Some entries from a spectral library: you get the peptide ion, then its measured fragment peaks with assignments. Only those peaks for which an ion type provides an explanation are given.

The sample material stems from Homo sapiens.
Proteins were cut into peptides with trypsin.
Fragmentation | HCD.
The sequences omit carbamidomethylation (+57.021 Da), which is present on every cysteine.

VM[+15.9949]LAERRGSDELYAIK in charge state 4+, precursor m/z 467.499
BEGIN PEAKS
'129.102','7070' [y1-H2O]
'130.086','7139' [y1-NH3]
'136.075','9238' [imm. Y]
'147.113','10000' [y1]
'215.138','3372' [int EL-CO]
'243.133','2976' [int EL]
'260.197','3022' [y2]
'331.233','2294' [y3]
'451.498','3254' [p-CH4SO++++]
'451.751','1372' [p-CH4SO++++ isotope]
'494.298','2896' [y4]
'540.960','5391' [y14+++]
'566.280','2654' [b10++]
'589.972','7183' [y15+++]
'630.802','6768' [b11++]
'687.344','4907' [b12++]
'768.873','1975' [b13++]
END PEAKS
Confidence: high, 99%

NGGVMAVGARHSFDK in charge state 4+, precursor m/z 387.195
BEGIN PEAKS
'104.053','2744' [imm. M]
'120.081','5498' [imm. F]
'129.102','5005' [y1-H2O]
'130.086','2856' [y1-NH3]
'147.112','4075' [y1]
'172.071','1037' [b2]
'175.090','1240' [int MA-CO]
'203.085','1406' [int MA]
'229.093','1566' [b3]
'262.139','2292' [y2]
'328.161','1221' [b4]
'450.226','1157' [y8-H2O++]
'459.232','10000' [y8++]
'508.766','4983' [y9++]
'544.285','4944' [y10++]
'609.805','2402' [y11++]
END PEAKS
Confidence: high, 99%

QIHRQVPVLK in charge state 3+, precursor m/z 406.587
BEGIN PEAKS
'101.071','1322' [a1]
'110.071','2754' [imm. H]
'129.102','10000' [y1-H2O]
'130.086','7197' [y1-NH3]
'147.113','8721' [y1]
'169.133','2725' [int VP-CO]
'197.128','4861' [int VP]
'214.155','1987' [a2]
'260.197','3994' [y2]
'323.182','1602' [b5-H2O++]
'323.675','5312' [b5-NH3++]
'372.716','5020' [b6-H2O++]
'373.210','6890' [b6-NH3++]
'400.585','5752' [p-H2O+++]
'421.242','3938' [b7-H2O++]
'421.739','2625' [b7-NH3++]
'430.244','1278' [b7++]
'456.319','3782' [y4]
'470.777','4392' [b8-H2O++]
'488.805','3062' [y8++]
'745.410','2219' [b6-NH3]
END PEAKS
Confidence: high, 99%